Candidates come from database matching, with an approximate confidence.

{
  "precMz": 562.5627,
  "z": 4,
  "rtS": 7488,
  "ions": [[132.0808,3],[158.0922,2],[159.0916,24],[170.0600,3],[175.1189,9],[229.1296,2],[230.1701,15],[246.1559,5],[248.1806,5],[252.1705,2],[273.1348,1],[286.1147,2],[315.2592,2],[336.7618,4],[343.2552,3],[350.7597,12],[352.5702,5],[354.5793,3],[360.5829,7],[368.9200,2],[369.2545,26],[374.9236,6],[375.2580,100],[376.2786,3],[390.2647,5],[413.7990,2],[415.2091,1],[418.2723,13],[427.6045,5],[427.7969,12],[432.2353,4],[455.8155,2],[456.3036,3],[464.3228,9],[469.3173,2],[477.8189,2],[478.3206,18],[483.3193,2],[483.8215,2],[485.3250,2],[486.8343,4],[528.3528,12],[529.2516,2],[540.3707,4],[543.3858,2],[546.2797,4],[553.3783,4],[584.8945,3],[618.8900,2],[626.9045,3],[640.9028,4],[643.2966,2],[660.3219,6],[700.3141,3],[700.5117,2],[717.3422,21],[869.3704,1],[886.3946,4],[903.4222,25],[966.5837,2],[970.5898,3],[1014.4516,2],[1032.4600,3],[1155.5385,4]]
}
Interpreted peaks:
175.1189: y1
246.1559: y2
432.2353: y3
546.2797: y4
660.3219: y5
717.3422: y6
903.4222: y7
1032.4600: y8
343.2552: b1
700.5117: b2
350.7597: b2 2+
427.7969: b4 2+
478.3206: b5 2+
158.0922: y1-NH3
229.1296: y2-NH3
415.2091: y3-NH3
529.2516: y4-NH3
643.2966: y5-NH3
700.3141: y6-NH3
886.3946: y7-NH3
1014.4516: y8-H2O
469.3173: b5-H2O 2+
315.2592: a1
286.1147: int GNN
159.0916: imm W
230.1701: tag ion
Peptide matches:
- [TMT6plex]-LK[TMT6plex]PGTM[Oxidation]IEWGNNWAR	0.90
Modifications: a TMT 6/10/11-plex tag on the N-terminus, a TMT 6/10/11-plex tag on K2 and oxidation on M6
Molecular formula: C96[13C]8H161N25[15N]2O26S
Matched intensity: 41%
Backbone bonds with an ion: 12 of 14
Residues whose order the peaks leave open: P3-G4, M6-I7

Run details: The sample was sourced from Homo sapiens. Experimental condition: material: lung tissue; clinical group: never-smoker lung adenocarcinoma without EGFR or ALK alteration; extract: tryptic peptides, high-pH reversed-phase fraction, global proteome; fraction: 2. The peptides result from digestion with trypsin. The instrument in this experiment was Q Exactive; ions were fragmented by HCD.